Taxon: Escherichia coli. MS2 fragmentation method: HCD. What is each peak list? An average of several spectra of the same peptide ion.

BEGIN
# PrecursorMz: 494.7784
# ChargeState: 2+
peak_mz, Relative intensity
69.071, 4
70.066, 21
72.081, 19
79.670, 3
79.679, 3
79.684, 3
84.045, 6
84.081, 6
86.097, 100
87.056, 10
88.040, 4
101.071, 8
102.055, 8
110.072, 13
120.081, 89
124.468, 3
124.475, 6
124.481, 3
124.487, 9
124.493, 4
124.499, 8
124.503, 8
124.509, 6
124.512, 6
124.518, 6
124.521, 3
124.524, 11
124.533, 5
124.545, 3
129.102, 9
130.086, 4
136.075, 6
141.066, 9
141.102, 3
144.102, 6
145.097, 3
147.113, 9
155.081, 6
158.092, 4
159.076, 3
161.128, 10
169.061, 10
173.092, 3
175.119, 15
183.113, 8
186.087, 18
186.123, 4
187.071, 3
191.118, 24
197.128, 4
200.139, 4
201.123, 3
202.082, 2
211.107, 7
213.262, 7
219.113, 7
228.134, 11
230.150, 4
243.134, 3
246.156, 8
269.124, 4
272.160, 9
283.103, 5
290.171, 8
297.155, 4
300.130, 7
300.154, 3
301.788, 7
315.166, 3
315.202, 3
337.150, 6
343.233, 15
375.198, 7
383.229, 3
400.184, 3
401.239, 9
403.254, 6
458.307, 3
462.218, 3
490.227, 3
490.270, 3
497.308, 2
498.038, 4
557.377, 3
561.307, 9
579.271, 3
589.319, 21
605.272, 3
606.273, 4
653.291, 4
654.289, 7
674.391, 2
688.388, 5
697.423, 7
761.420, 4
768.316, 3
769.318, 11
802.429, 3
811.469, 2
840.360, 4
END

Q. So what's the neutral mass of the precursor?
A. The m/z less the proton mass (1.00728), all multiplied by 2, is 987.542 Da.

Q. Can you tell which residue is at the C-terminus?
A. Lysine (K).

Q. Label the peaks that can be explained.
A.
86.097	immonium L/I
70.066	immonium P
72.081	immonium V
343.233	y3
228.134	b2
87.056	immonium N
129.102	y1-H2O
561.307	y5
147.113	y1
272.160	internal SLA
697.423	y7-CH4SO
211.107	b2-NH3
84.081	immonium K-NH3
761.420	y7
130.086	y1-NH3
200.139	a2
297.155	b3-H2O
315.166	b3
490.270	y4
811.469	y8-CH4SO
497.308	y5-CH4SO
674.391	y6

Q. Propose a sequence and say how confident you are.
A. INSLAM[+15.9949]PVK
Probability correct: 99%

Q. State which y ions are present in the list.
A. y1, y3, y4, y5, y6 and y7.

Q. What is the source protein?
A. Iron-sulfur cluster assembly protein SufD (sufD, P77689), residues 270 to 278.